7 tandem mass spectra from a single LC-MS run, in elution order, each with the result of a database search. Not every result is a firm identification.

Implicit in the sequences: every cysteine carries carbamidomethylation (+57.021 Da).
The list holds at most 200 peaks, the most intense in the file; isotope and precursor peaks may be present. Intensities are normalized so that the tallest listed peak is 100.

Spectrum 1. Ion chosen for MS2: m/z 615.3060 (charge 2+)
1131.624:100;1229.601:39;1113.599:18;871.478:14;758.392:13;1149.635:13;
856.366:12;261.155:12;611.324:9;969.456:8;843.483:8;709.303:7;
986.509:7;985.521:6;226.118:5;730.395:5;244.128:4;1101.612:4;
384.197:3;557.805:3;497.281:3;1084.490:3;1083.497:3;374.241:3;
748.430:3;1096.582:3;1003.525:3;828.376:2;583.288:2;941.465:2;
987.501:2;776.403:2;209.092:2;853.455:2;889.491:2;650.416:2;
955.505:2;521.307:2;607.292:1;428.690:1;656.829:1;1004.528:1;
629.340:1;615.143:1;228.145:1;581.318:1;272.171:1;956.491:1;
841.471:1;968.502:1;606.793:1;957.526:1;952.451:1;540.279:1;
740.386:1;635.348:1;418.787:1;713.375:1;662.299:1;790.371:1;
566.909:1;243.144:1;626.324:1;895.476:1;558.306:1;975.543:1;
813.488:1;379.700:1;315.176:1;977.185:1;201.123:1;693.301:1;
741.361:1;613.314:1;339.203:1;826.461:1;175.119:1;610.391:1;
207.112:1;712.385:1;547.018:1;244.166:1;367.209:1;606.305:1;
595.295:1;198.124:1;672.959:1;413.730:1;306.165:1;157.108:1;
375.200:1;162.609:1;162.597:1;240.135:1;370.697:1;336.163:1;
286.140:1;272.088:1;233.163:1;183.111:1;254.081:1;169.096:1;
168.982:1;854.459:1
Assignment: RASS(+79.97)LNFLNK
Reliability: toss-up
Could also be: RAS(+79.97)SLNFLNK (toss-up)
The fragments leave the site open.
Peak assignments under the best match:
m/z 1229.601: prec
m/z 871.478: b(8)-H3PO4
m/z 758.392: b(7)-H3PO4
m/z 856.366: b(7)
m/z 261.155: y(2)
m/z 611.324: b(6)-H3PO4
m/z 969.456: b(8)
m/z 709.303: b(6)
m/z 985.521: b(9)-H3PO4
m/z 244.128: y(2)-NH3
m/z 384.197: b(4)-H3PO4
m/z 497.281: b(5)-H3PO4
m/z 1083.497: b(9)
m/z 374.241: y(3)
m/z 748.430: y(6)
m/z 828.376: a(7)
m/z 941.465: a(8)
m/z 521.307: y(4)
m/z 428.690: b(7)++
m/z 228.145: b(2)
m/z 606.793: prec-NH3++
m/z 635.348: y(5)
m/z 243.144: y(2)-H2O
m/z 379.700: b(7)-H3PO4++
m/z 315.176: b(3)
m/z 606.305: prec-H2O++
m/z 306.165: b(6)-H3PO4++
m/z 375.200: internal-LNF

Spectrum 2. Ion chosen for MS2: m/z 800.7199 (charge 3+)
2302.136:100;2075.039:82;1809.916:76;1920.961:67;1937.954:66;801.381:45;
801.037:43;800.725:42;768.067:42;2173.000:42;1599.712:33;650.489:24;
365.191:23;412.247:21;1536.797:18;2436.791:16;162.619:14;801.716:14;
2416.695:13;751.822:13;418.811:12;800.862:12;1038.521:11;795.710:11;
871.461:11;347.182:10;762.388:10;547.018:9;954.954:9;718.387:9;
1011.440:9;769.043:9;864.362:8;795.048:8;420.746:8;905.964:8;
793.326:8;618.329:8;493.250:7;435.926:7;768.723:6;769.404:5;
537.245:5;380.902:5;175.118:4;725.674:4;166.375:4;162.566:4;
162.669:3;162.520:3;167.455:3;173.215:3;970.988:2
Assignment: NLHQS(+79.97)GFTLSGPEEAPVRPAGR
Reliability: likely
Could also be: NLHQSGFT(+79.97)LSGPEEAPVRPAGR (long shot)
The fragments leave the site open.
Peak assignments under the best match:
m/z 2075.039: y(20)-H3PO4
m/z 1809.916: y(18)-H3PO4
m/z 1937.954: y(19)-H3PO4
m/z 768.067: prec-H3PO4+++
m/z 2173.000: y(20)
m/z 365.191: b(3)
m/z 412.247: y(8)++
m/z 1536.797: y(15)
m/z 347.182: b(3)-H2O
m/z 718.387: y(14)++
m/z 864.362: b(16)-H2O++
m/z 795.048: prec-NH3+++
m/z 618.329: y(12)++
m/z 493.250: b(4)
m/z 175.118: y(1)

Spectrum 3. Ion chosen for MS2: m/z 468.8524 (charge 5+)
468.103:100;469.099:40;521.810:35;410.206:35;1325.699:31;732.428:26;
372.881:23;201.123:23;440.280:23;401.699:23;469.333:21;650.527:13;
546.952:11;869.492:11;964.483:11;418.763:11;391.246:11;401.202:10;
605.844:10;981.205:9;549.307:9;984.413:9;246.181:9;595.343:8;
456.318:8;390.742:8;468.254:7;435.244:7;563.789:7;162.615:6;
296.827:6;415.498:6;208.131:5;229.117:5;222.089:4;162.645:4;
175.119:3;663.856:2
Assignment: KISHEHSPVDLEVHFEPLVK
Reliability: very likely
Mods: none
Chemical formula: C107H166N28O31
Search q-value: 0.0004
Peak assignments:
m/z 410.206: b(7)++
m/z 1325.699: y(11)
m/z 732.428: y(6)
m/z 201.123: internal-IS
m/z 401.699: b(7)-NH3++
m/z 869.492: y(7)
m/z 401.202: b(7)-H2O++
m/z 605.844: y(10)++
m/z 549.307: y(9)++
m/z 246.181: y(2)
m/z 456.318: y(4)
m/z 435.244: y(7)++
m/z 229.117: internal-DL

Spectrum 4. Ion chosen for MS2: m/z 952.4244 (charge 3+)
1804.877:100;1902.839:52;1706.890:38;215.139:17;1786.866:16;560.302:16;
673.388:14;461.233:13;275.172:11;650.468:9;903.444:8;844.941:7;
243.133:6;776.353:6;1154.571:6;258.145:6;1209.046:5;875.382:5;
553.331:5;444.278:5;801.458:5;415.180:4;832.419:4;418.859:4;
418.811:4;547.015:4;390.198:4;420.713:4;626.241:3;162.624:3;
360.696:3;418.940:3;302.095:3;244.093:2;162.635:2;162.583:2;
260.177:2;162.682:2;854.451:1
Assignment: IEGDVALDQHS(+79.97)IS(+79.97)SAENQQIVADQK
Reliability: long shot
Could also be: IEGDVALDQHSIS(+79.97)S(+79.97)AENQQIVADQK (long shot); IEGDVALDQHS(+79.97)ISS(+79.97)AENQQIVADQK (long shot)
The fragments leave the site open.
Peak assignments under the best match:
m/z 215.139: a(2)
m/z 560.302: y(5)
m/z 673.388: y(6)
m/z 461.233: y(4)
m/z 275.172: y(2)
m/z 243.133: b(2)
m/z 1154.571: y(10)-H2O
m/z 258.145: y(2)-NH3
m/z 801.458: y(7)
m/z 415.180: b(4)
m/z 390.198: y(3)
m/z 302.095: internal-EGD

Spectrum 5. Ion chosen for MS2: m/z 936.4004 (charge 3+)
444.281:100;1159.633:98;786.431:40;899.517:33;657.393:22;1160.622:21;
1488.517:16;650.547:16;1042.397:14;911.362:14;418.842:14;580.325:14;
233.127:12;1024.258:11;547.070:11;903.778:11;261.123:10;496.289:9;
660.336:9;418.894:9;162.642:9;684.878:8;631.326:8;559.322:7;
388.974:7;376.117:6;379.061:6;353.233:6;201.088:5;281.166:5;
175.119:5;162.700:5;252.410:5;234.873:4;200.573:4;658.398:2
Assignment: KQGS(+79.97)IDSDMEDSDCPYIENVPSIK
Reliability: toss-up
Could also be: KQGSIDS(+79.97)DMEDSDCPYIENVPSIK (long shot)
The fragments leave the site open.
Peak assignments under the best match:
m/z 444.281: y(4)
m/z 1159.633: y(10)
m/z 786.431: y(7)
m/z 899.517: y(8)
m/z 657.393: y(6)
m/z 1488.517: b(13)
m/z 1042.397: b(9)
m/z 580.325: y(10)++
m/z 233.127: internal-PY-CO
m/z 261.123: internal-PY
m/z 496.289: b(5)-H3PO4
m/z 660.336: y(11)++
m/z 376.117: internal-DME
m/z 658.398: y(6) 13C

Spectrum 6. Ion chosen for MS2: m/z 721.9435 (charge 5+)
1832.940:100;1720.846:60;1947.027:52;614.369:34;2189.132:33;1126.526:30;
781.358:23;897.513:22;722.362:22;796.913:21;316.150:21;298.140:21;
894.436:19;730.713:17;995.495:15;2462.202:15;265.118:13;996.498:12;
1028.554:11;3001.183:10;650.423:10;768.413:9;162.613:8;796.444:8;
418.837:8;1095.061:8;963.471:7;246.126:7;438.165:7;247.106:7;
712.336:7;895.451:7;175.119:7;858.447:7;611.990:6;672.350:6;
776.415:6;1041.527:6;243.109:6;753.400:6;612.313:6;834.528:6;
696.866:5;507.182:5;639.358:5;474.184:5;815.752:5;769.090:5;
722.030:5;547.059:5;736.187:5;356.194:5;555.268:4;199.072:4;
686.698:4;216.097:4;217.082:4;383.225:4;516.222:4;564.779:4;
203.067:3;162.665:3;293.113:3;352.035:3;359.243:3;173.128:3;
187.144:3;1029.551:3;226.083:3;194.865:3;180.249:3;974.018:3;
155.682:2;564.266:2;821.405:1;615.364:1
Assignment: EYYSEADASQCINQILESVNHIHQHDIVHR
Reliability: very likely
Mods: only the fixed ones
Chemical formula: C154H233N47O52S
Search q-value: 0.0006
Peak assignments:
m/z 1720.846: y(14)
m/z 1947.027: y(16)
m/z 2189.132: y(18)
m/z 316.150: internal-ESV
m/z 298.140: internal-ESV-H2O
m/z 265.118: a(2)
m/z 1095.061: y(18)++
m/z 438.165: b(3)-H2O
m/z 175.119: y(1)
m/z 611.990: y(15)+++
m/z 776.415: y(6)
m/z 1041.527: y(8)
m/z 639.358: y(5)
m/z 356.194: internal-INQ
m/z 516.222: internal-QCIN
m/z 293.113: b(2)
m/z 974.018: y(16)++
m/z 821.405: y(20)+++

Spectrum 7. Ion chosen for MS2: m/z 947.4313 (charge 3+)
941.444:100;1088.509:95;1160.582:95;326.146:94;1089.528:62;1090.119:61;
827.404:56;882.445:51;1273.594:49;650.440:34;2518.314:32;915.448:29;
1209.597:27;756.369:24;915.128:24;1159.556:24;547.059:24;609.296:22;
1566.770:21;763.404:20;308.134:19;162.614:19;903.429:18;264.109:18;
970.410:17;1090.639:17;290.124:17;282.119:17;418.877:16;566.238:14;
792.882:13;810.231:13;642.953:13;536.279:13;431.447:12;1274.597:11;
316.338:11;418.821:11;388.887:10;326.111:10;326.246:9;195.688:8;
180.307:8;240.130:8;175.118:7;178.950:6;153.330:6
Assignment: STHPLLNKS(+79.97)QS(+79.97)LTNAFNAFGETFR
Reliability: likely
Could also be: STHPLLNKSQS(+79.97)LT(+79.97)NAFNAFGETFR (long shot); STHPLLNKS(+79.97)QSLT(+79.97)NAFNAFGETFR (long shot)
The fragments leave the site open.
Peak assignments under the best match:
m/z 941.444: y(8)
m/z 1088.509: y(9)
m/z 326.146: b(3)
m/z 827.404: y(7)
m/z 1273.594: y(11)
m/z 756.369: y(6)
m/z 1159.556: y(10)
m/z 609.296: y(5)
m/z 763.404: b(7)
m/z 308.134: b(3)-H2O
m/z 536.279: b(5)
m/z 1274.597: y(11) 13C
m/z 175.118: y(1)

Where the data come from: The sample under study is from Carassius carassius. Sample conditions: material: brain; extract: phosphopeptides (TiO2 enrichment). Protease: trypsin. The mass spectrometer was Q Exactive.